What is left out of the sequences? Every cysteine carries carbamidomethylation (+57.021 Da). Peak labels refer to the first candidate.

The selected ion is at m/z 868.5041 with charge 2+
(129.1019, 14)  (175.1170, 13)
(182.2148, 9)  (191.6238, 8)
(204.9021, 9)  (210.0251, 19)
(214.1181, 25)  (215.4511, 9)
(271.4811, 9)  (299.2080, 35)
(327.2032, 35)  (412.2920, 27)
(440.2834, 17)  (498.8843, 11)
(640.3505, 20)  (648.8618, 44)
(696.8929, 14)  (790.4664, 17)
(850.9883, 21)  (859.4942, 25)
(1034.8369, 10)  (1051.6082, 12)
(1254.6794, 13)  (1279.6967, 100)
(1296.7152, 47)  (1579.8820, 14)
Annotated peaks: a2 = 129.1019, y1 = 175.1170, b3 = 214.1181, a4 = 299.2080, b4 = 327.2032, a5 = 412.2920, b5 = 440.2834, y11-NH3^2 = 640.3505, y11^2 = 648.8618, y12-NH3^2 = 696.8929, y14^2 = 790.4664, prec-H2O^2 = 859.4942, y9-NH3 = 1051.6082, y11-NH3 = 1279.6967, y11 = 1296.7152, y14 = 1579.8820
ID: GVGLLPMQLALSRQPR, good
Modifications: none
Elemental formula: C76H134N24O20S
Theoretical neutral mass: 1734.9927 Da
Matched intensity: 80%
Bond coverage: 5 of 15
Precursor neutral mass: 1734.994 Da

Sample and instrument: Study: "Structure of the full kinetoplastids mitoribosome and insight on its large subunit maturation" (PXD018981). The study covers Leishmania tarentolae and Trypanosoma cruzi cruzi. Proteins were cut into peptides with trypsin. Mass spectrometer: Q Exactive.